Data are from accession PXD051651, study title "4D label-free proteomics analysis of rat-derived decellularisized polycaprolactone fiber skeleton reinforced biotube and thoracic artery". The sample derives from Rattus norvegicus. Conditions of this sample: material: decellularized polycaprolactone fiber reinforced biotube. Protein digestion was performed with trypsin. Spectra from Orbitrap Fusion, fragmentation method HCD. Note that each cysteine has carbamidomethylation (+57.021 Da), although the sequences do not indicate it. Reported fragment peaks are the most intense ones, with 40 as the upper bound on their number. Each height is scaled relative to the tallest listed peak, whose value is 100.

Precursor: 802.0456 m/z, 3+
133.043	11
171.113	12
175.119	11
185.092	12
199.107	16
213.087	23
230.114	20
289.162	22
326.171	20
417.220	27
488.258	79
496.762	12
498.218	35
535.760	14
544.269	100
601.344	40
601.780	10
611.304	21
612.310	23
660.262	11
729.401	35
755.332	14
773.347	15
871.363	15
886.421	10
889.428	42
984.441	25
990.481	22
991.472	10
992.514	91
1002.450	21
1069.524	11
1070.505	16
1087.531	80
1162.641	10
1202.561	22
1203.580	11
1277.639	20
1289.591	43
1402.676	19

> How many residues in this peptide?
22 amino acid residues.

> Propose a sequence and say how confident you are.
- GATPTEACTIISDPTCQIAQNR (very high, 99%)

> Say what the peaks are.
133.043,immonium C(cam)
171.113,internal TP-CO
175.119,y1
185.092,internal DP-CO
199.107,internal TP
213.087,internal DP
230.114,b3
289.162,y2
417.220,y3
488.258,y4
535.760,y9-NH3++
544.269,y9++
601.344,y5
601.780,y10++
660.262,internal PTEACT
729.401,y6
871.363,b9-H2O
889.428,y7
984.441,b10-H2O
990.481,y8
1002.450,b10
1069.524,y9-H2O
1070.505,y9-NH3
1087.531,y9
1202.561,b12
1289.591,y11
1402.676,y12

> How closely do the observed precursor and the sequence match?
The m/z calculates to 802.0459, so the error is -0.4 ppm.